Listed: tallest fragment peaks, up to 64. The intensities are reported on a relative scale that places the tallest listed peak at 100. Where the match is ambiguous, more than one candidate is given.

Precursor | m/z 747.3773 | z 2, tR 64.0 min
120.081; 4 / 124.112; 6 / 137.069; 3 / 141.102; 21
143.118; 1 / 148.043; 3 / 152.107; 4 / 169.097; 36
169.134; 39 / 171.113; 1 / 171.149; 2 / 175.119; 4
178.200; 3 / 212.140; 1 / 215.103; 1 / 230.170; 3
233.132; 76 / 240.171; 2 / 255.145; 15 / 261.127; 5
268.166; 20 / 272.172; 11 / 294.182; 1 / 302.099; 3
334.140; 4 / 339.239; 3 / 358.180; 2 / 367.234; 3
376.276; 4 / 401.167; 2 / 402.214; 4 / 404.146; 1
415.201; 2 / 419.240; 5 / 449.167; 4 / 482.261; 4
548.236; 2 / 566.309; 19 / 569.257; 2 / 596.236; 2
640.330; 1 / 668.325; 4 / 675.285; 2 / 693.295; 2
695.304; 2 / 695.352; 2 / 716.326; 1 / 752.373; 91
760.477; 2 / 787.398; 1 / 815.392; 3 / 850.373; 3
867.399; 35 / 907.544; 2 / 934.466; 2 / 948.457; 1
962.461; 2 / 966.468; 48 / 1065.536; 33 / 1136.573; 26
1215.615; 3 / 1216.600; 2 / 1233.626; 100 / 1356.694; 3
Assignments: y1 175.119 | y2 272.172 | y3 419.240 | y4 566.309 | y5 695.352 | y6 752.373 | y7 867.399 | y8 966.468 | y9 1065.536 | y10 1136.573 | y11 1233.626 | b2 261.127 | b3 358.180 | y2-NH3 255.145 | y3-NH3 402.214 | y7-NH3 850.373 | y8-H2O 948.457 | y11-H2O 1215.615 | y11-NH3 1216.600 | b3-CH4SO 294.182 | a2 233.132 | int(PA-CO) 141.102 | int(AV-CO) 143.118 | int(PA) 169.097 | int(AV) 171.113 | int(VD) 215.103 | int(PAV) 268.166 | int(DGE) 302.099 | int(GEF) 334.140 | int(PAVV) 367.234 | int(VDGE) 401.167 | int(DGEF) 449.167 | int(PAVVD) 482.261 | imm. F 120.081
Suggested sequence: M[Oxidation]IPAVVDGEFFPR
Posterior probability: 99%
Not ruled out: nothing close
Mods: oxidation on M1
Chemical formula: C69H104N16O19S
Mass error: +1.1 ppm
Matched intensity: 85%

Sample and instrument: The sample originates from Mus musculus. Experimental condition: run type: fraction series; material: liver; genotype: Hlcs floxed; time: 24 h fasted; tmt mix: eGFP-injected control and iCre-injected Hlcs liver knockout; fraction: 20. Digestion enzyme: trypsin. The peptide ions were fragmented by HCD; the mass spectrometer was Orbitrap Fusion Lumos.